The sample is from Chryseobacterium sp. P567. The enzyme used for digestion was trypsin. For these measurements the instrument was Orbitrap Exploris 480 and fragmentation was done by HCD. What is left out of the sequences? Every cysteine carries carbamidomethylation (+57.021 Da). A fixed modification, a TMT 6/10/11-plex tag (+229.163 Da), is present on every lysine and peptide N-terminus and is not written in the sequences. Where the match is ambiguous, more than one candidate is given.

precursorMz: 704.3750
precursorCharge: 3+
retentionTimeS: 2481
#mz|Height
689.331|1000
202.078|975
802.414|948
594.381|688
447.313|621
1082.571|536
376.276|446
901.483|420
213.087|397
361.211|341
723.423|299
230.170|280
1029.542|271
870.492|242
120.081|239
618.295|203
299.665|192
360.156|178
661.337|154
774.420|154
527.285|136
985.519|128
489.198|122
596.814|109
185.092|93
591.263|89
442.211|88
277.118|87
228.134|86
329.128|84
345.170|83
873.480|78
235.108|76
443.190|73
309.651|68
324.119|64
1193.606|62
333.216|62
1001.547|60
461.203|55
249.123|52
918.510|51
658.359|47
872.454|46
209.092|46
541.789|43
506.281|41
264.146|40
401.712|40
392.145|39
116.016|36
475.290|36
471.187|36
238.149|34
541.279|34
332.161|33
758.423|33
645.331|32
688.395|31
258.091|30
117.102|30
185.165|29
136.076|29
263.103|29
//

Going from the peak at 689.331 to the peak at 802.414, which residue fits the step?
The residue mass of leucine or isoleucine (L/I) is 113.084, which matches the gap of 113.083.

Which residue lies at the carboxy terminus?
Residue: lysine (K).

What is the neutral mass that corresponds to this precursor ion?
2110.103 Da, the result of (m/z minus 1.00728) times 3.

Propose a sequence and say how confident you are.
#1 MPCALVQPDFEFAK (very strong)

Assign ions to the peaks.
376.28: y1 +K
447.31: y2 +A
594.38: y3 +F
723.42: y4 +E
870.49: y5 +F
985.52: y6 +D
1082.57: y7 +P
541.79: y7 2+
361.21: b1 +M
618.30: b3 +PC
689.33: b4 +A
802.41: b5 +L
901.48: b6 +V
1029.54: b7 +Q
1193.61: y8-NH3
596.81: y8-H2O 2+
333.22: a1
661.34: a4
774.42: a5
1001.55: a7
185.09: int. PD-CO
213.09: int. PD
228.13: int. VQ
235.11: int. DF-CO
249.12: int. FE-CO
258.09: int. PC
263.10: int. DF
277.12: int. FE
329.13: int. PCA
360.16: int. PDF
392.15: int. DFE
442.21: int. PCAL
489.20: int. PDFE
541.28: int. PCALV
120.08: F immonium
230.17: intact tag

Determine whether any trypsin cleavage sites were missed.
Count: 0.

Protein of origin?
Long-chain fatty acid--CoA ligase (EG352_21955, A0AAD0Z092, Chryseobacterium indologenes), residues 491 to 504 (shared; other genes: 5).